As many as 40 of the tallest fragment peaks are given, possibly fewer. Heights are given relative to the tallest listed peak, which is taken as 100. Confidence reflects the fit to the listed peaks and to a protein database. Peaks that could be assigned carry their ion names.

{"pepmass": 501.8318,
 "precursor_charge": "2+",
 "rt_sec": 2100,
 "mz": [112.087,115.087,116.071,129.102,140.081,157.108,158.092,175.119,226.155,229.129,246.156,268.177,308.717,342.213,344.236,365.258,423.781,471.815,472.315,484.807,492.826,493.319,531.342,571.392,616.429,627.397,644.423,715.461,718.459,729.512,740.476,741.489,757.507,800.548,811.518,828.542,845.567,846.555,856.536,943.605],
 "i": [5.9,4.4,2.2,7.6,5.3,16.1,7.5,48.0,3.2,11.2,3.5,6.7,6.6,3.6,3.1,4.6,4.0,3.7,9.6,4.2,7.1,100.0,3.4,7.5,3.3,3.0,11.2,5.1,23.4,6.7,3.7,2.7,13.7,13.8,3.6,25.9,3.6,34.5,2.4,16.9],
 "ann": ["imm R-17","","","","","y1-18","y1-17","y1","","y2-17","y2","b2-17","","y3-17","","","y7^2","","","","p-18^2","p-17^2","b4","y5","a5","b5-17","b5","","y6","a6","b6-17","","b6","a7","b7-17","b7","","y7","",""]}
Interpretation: RKFVLLAR (0.99)
Modified residues: none; Formula: C47H83N15O9; Calculated monoisotopic mass: 1001.6498 Da; Precursor error: -0.8 ppm; From protein: Arf-GAP with dual PH domain-containing protein 2 (ADAP2, Q9NPF8); Protein positions: 152-159; Neutral mass: 1001.649 Da

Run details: Sample organism: Homo sapiens. Proteolysis was carried out with trypsin. Peptides were fragmented with HCD.